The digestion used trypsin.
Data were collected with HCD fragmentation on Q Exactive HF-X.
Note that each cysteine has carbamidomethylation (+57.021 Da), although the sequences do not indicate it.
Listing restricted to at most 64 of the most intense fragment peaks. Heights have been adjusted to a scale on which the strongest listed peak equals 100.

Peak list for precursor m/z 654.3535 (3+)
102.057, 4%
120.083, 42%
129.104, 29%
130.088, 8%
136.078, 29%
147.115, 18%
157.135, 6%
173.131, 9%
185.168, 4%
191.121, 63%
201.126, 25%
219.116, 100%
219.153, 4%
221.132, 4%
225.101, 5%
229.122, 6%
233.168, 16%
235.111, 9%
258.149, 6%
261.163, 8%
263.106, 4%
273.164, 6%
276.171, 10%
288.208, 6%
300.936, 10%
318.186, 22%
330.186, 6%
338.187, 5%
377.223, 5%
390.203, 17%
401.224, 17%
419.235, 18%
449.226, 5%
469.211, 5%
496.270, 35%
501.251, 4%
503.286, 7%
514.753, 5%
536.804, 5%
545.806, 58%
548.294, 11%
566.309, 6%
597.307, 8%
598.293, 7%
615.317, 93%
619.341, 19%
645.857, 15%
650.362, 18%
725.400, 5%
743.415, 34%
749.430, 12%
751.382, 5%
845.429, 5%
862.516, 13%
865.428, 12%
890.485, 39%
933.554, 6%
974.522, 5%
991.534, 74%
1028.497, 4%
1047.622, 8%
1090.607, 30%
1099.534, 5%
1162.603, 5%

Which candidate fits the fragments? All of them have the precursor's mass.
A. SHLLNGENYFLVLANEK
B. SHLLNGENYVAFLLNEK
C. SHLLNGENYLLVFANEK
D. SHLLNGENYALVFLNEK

D - SHLLNGENYALVFLNEK. b and y ions matched to peaks: 9 for A, 10 for B, 9 for C and 14 for D.

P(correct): 0.99
Marked peaks: 102.06 (imm E) | 120.08 (imm F) | 129.10 (y1-H2O) | 130.09 (y1-NH3) | 136.08 (imm Y) | 147.12 (y1) | 225.10 (b2) | 258.15 (y2-H2O) | 338.19 (b3) | 390.20 (y3) | 503.29 (y4) | 514.75 (b9 2+) | 548.29 (b5-NH3) | 650.36 (y5) | 749.43 (y6) | 751.38 (b7) | 862.52 (y7) | 865.43 (b8) | 933.55 (y8) | 1028.50 (b9) | 1099.53 (b10)